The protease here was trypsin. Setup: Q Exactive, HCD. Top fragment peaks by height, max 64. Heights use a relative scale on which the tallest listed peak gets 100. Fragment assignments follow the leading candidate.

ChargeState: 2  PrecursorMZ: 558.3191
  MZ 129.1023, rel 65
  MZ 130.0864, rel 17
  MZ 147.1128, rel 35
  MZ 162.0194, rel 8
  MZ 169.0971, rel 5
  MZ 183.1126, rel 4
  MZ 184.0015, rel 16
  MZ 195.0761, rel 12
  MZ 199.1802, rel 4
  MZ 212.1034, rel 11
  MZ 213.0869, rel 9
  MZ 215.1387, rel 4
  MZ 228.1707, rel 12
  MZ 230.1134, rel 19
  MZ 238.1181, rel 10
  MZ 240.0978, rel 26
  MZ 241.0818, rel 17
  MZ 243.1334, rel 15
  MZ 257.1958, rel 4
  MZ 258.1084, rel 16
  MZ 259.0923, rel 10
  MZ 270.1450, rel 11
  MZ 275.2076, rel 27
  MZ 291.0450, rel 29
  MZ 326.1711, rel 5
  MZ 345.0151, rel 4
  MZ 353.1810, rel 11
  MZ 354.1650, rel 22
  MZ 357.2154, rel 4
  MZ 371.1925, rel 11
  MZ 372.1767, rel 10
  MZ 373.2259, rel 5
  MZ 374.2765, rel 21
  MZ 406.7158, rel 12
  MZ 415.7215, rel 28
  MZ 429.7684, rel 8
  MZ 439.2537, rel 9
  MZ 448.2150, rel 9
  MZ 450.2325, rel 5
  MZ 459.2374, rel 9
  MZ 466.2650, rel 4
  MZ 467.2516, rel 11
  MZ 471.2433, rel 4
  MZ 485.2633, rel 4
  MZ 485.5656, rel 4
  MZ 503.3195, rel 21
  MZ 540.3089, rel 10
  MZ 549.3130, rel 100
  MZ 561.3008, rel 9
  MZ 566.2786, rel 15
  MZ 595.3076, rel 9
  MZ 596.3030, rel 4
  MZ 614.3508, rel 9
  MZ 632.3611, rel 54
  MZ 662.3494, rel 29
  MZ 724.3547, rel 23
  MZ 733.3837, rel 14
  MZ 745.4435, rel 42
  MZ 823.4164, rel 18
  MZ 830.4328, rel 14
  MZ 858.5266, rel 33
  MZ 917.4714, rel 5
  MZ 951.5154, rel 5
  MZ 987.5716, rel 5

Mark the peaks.
147.1128 is y1 +K, 275.2076 is y2 +K, 374.2765 is y3 +V, 503.3195 is y4 +E, 632.3611 is y5 +E, 745.4435 is y6 +L, 373.2259 is y6^2, 858.5266 is y7 +L, 429.7684 is y7^2, 987.5716 is y8 +E, 258.1084 is b2 +QE, 371.1925 is b3 +L, 485.2633 is b8^2, 129.1023 is y1-H2O, 130.0864 is y1-NH3, 257.1958 is y2-H2O, 614.3508 is y5-H2O, 240.0978 is b2-H2O, 241.0818 is b2-NH3, 353.1810 is b3-H2O, 354.1650 is b3-NH3, 466.2650 is b4-H2O, 467.2516 is b4-NH3, 595.3076 is b5-H2O, 724.3547 is b6-H2O, 823.4164 is b7-H2O, 951.5154 is b8-H2O, 230.1134 is a2, 549.3130 is precursor-H2O^2, 215.1387 is internal EL-CO, 228.1707 is internal VK, 243.1334 is internal EL, 259.0923 is internal EE, 357.2154 is internal EVK, 372.1767 is internal LEE, 471.2433 is internal LEEV

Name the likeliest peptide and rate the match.
QELLEEVKK
How sure: high

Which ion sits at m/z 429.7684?
The signal at m/z 429.7684 corresponds to y7^2, namely the last 7 residues (LLEEVKK), charge 2+.